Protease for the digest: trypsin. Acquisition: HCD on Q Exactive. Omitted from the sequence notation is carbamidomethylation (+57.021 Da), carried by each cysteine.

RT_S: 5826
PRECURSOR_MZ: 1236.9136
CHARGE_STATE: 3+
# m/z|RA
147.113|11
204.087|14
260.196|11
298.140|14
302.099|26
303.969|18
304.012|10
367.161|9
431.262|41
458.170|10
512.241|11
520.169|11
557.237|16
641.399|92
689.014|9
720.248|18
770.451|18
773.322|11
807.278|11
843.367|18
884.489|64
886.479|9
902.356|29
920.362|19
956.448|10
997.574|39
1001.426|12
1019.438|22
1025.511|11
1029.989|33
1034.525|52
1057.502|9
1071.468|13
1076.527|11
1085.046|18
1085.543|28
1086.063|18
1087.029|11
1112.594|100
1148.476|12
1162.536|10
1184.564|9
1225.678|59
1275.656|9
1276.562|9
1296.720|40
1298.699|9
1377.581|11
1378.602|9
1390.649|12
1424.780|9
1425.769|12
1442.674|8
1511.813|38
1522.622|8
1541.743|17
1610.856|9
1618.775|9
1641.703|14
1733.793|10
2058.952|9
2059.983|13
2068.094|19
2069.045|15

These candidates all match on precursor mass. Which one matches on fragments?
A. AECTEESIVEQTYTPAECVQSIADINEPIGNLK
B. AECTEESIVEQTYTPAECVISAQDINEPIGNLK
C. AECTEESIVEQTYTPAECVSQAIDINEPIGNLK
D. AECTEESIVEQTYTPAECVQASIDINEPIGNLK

Option: C; peptide: AECTEESIVEQTYTPAECVSQAIDINEPIGNLK. Matches (b and y ions) = 20 for A, 19 for B, 22 for C and 20 for D.

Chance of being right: 99%
Annotated peaks: y1 at 147.11 | y2 at 260.20 | PAE internal at 298.14 | y4 at 431.26 | PAEC internal at 458.17 | ECTE internal at 520.17 | PAECV internal at 557.24 | y6 at 641.40 | b6 at 720.25 | y7 at 770.45 | b7 at 807.28 | y8 at 884.49 | b8-H2O at 902.36 | b8 at 920.36 | y9 at 997.57 | b9-H2O at 1001.43 | b9 at 1019.44 | y19-H2O^2 at 1025.51 | y19^2 at 1034.53 | y20-NH3^2 at 1076.53 | y20^2 at 1085.05 | y20^2 M+1 at 1085.54 | y10 at 1112.59 | b10 at 1148.48 | y11 at 1225.68 | y12 at 1296.72 | b12 at 1377.58 | y13 at 1424.78 | y14 at 1511.81 | b13-H2O at 1522.62 | y15 at 1610.86 | b14 at 1641.70